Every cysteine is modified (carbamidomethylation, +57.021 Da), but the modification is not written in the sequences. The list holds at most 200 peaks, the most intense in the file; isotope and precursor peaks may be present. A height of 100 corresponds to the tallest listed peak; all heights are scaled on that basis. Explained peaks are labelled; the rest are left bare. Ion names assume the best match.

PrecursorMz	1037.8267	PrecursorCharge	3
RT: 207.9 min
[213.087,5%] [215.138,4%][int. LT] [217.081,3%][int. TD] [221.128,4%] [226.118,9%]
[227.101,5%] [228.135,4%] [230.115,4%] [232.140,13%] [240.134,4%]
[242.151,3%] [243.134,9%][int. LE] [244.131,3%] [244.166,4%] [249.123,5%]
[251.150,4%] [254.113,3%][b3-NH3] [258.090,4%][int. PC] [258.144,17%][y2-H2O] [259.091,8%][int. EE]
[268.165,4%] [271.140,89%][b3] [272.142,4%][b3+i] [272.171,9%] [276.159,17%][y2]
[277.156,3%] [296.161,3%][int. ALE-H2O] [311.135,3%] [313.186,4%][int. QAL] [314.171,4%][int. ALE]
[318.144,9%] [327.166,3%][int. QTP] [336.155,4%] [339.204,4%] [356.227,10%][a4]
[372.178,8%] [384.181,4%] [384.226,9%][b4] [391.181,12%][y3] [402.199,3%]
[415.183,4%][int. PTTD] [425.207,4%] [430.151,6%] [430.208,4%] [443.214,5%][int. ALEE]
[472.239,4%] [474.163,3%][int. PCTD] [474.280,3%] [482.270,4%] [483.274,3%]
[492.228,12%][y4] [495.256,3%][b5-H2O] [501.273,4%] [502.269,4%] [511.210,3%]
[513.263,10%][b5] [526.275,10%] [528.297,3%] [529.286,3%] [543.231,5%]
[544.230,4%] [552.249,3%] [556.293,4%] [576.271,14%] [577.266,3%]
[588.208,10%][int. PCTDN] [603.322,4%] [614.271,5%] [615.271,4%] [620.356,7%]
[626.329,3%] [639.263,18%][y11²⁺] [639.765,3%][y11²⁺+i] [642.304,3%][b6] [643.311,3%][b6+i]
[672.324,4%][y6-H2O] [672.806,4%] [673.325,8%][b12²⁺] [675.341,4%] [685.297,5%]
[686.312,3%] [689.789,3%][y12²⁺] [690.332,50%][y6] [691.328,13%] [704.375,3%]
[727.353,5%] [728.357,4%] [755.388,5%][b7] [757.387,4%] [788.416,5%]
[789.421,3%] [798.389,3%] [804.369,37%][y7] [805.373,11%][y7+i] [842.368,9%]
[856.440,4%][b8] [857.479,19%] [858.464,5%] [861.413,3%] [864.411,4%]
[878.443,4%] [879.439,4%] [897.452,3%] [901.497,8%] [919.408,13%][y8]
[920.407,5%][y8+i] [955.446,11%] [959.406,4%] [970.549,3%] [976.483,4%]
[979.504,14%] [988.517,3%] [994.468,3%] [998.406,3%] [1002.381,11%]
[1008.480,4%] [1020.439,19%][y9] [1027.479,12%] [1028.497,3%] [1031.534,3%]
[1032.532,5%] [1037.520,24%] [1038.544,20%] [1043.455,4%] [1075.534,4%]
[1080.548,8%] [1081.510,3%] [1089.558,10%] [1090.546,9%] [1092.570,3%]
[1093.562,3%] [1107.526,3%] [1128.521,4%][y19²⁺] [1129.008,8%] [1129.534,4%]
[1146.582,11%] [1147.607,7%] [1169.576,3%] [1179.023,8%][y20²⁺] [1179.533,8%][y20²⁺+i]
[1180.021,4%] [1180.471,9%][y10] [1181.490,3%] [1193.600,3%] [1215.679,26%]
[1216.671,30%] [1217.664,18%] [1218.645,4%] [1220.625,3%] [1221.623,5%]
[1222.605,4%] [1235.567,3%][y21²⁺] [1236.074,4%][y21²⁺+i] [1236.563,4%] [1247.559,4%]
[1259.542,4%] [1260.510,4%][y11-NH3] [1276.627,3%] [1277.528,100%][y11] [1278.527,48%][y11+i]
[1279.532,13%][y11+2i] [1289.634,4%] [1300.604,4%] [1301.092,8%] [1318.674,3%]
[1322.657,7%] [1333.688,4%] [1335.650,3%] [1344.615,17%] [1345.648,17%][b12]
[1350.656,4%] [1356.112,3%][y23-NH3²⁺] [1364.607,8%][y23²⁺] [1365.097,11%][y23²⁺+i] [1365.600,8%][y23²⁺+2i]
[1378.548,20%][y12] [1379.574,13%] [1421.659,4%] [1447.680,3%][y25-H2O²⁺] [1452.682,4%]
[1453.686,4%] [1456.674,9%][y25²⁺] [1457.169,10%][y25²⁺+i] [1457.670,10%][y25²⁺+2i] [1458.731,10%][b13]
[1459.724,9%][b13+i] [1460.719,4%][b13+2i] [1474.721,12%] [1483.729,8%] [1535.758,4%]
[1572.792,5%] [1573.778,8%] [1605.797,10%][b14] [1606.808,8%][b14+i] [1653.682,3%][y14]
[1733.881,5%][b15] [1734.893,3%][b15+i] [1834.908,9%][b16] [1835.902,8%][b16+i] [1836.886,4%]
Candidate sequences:
  AQALEELTGFRELFQTPCTDNPTTDEK, very strong, 99%
PTMs: only the fixed ones
Elemental formula: C133H207N35O49S
Calculated monoisotopic mass: 3110.4503 Da
Explained intensity: 51%

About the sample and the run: In terms of species, the sample is from Homo sapiens. Peptides were produced with trypsin as the protease. Fragmentation was done with HCD.